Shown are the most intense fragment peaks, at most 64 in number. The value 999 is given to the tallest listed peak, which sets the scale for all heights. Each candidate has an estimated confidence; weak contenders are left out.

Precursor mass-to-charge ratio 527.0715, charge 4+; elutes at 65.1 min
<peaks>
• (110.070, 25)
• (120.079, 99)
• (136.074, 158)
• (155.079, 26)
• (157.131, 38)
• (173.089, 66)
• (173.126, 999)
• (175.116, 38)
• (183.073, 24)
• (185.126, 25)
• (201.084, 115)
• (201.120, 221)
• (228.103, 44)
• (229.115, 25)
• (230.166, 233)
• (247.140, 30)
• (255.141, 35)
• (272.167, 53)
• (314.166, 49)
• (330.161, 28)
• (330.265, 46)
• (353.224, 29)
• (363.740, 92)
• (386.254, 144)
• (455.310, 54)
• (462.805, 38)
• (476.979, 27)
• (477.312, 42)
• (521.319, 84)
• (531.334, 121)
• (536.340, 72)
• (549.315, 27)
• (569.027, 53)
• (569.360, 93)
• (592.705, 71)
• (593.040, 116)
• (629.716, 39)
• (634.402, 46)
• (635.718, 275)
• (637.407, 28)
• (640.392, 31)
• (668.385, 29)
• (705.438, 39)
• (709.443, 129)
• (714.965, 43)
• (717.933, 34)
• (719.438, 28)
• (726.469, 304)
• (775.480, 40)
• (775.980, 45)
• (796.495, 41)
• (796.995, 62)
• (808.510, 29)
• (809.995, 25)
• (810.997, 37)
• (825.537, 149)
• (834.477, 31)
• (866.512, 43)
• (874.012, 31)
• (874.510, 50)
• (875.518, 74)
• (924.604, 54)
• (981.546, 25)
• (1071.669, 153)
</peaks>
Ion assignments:
* 175.12 = y1 +R
* 272.17 = y2 +P
* 726.47 = y4 +PK(+229.16)
* 363.74 = y4^2
* 825.54 = y5 +V
* 924.60 = y6 +V
* 462.81 = y6^2
* 1071.67 = y7 +F
* 536.34 = y7^2
* 714.97 = y8^2 +K(+229.16)
* 476.98 = y8^3
* 796.50 = y9^2 +Y
* 531.33 = y9^3
* 569.03 = y10^3 +L
* 592.71 = y11^3 +A
* 635.72 = y12^3 +E
* 201.12 = b2 +TV
* 330.16 = b3 +E
* 255.14 = y2-NH3
* 709.44 = y4-NH3
* 808.51 = y5-NH3
* 173.13 = a2
* 157.13 = internal-AL-CO
* 173.09 = internal-EA-CO
* 183.07 = internal-EA-H2O
* 185.13 = internal-AL
* 201.08 = internal-EA
* 229.12 = internal-VE
* 247.14 = internal-FV
* 314.17 = internal-EAL
* 455.31 = internal-PK(+229.16)
* 521.32 = internal-YK(+229.16)
* 634.40 = internal-LYK(+229.16)
* 668.39 = internal-YK(+229.16)F
* 705.44 = internal-ALYK(+229.16)
* 120.08 = imm F
* 136.07 = imm Y
* 230.17 = tag ion
* 477.31 = y8^3 isotope
* 569.36 = y10^3 isotope
* 593.04 = y11^3 isotope
* 797.00 = y9^2 isotope
Top candidate: TVEALYK(+229.16)FVVPK(+229.16)PR (99%)
PTMs: a TMT 6/10/11-plex tag on K7 and a TMT 6/10/11-plex tag on K12; Calculated monoisotopic mass: 2104.2814 Da; Mass error: -11.6 ppm; Matched intensity: 83%; Bond coverage: 11 of 13; From protein: Solute carrier family 25 member 3 (Slc25a3, Q8VEM8); Location: 236-249; Protein's organism: Mus musculus; Measured neutral mass: 2104.257 Da; Order not fixed by the main ion series: T1-V2, P11-K12

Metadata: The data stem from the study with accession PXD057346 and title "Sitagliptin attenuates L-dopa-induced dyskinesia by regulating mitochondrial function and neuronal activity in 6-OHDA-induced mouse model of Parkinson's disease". Species: Mus musculus. Conditions of this sample: run type: fraction series; material: striatum; mixed conditions: vehicle + L-dopa and sitagliptin + L-dopa; fraction: fraction 07. The digestion used trypsin. Instrument and fragmentation method: Orbitrap Exploris 240, HCD.